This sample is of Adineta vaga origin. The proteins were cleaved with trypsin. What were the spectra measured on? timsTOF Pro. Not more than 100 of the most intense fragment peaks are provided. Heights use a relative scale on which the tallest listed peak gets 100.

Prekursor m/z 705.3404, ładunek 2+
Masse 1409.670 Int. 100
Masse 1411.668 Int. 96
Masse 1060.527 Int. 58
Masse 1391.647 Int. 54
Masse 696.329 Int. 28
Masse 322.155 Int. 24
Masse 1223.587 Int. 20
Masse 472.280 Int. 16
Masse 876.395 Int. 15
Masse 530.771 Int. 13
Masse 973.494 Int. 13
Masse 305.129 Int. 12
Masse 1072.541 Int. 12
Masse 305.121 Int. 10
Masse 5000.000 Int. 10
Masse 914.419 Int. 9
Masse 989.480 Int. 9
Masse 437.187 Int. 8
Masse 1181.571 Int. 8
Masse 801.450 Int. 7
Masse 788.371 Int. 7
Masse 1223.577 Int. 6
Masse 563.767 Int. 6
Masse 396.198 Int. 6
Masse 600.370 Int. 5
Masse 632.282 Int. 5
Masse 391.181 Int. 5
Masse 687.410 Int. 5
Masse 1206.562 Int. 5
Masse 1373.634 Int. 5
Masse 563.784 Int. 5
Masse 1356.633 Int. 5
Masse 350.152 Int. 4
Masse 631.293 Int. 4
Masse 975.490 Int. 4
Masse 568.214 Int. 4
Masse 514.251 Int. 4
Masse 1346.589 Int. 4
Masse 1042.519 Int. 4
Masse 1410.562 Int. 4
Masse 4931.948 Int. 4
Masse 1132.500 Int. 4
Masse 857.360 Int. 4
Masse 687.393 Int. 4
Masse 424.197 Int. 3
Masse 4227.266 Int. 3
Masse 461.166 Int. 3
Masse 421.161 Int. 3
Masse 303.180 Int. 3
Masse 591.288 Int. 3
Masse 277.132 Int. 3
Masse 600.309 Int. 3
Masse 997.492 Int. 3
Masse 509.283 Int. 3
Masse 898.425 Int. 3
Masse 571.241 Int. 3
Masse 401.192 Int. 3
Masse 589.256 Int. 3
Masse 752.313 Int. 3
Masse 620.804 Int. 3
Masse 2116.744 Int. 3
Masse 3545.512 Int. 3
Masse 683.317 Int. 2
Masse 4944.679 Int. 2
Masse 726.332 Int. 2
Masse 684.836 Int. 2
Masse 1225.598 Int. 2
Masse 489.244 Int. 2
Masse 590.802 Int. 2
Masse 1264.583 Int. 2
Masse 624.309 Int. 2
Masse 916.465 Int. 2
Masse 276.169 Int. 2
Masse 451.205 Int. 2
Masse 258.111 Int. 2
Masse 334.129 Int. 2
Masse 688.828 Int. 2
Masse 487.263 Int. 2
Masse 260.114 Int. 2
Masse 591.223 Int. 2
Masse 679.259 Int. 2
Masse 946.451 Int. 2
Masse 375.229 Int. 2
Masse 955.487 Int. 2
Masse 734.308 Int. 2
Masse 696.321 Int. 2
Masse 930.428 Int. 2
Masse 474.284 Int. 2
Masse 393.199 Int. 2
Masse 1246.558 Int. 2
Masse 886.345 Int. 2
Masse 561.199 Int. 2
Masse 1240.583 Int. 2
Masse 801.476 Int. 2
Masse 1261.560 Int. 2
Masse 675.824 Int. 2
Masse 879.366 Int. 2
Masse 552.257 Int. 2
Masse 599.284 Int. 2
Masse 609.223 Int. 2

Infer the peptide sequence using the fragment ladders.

Precursor m/z = 705.3404, charge = 2+, neutral mass = 1408.666 Da.

The y-ion series, read from the C-terminus, with a start of 19.018 (water plus a proton):
y 375.229: +356.211 = a gap that this step does not resolve
y 472.280: +97.051 = P
y 600.370: +128.090 = K
y 687.410: +87.040 = S
y 801.450: +114.040 = N
y 916.465: +115.015 = D
y 973.494: +57.029 = G
y 1060.527: +87.033 = S
y 1223.587: +163.060 = Y
Delta mass, final y ion to intact peptide (MH+): 186.09 = W

b series | from N-terminus | start H+ (1.007):
b2 350.152: +349.145 = a gap that could be W + Y
b3 437.187: +87.035 = S
b5 609.223: +172.036 = a gap that could be D + G

The steps fix WYSGDNSKP[gap 356.211], where a mass stands for residues that they leave open.

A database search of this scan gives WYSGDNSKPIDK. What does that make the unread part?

The gap of 356.211 is IDK, calculated 356.206.
Total: 1408.662 Da calculated, 1408.666 Da from the precursor.

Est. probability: 99%
What each peak is: y(3) = 375.229; y(4) = 472.280; y(5) = 600.370; y(6) = 687.410; y(7) = 801.450; y(8) = 916.465; y(9) = 973.494; y(10) = 1060.527; y(10)++ = 530.771; y(11) = 1223.587; b(2) = 350.152; b(3) = 437.187; b(5) = 609.223; b(11)++ = 632.282; y(9)-H2O = 955.487; y(10)-H2O = 1042.519; y(11)-NH3 = 1206.562; b(5)-H2O = 591.223; b(11)-NH3 = 1246.558; a(2) = 322.155; p-H2O++ = 696.329; p = 1409.670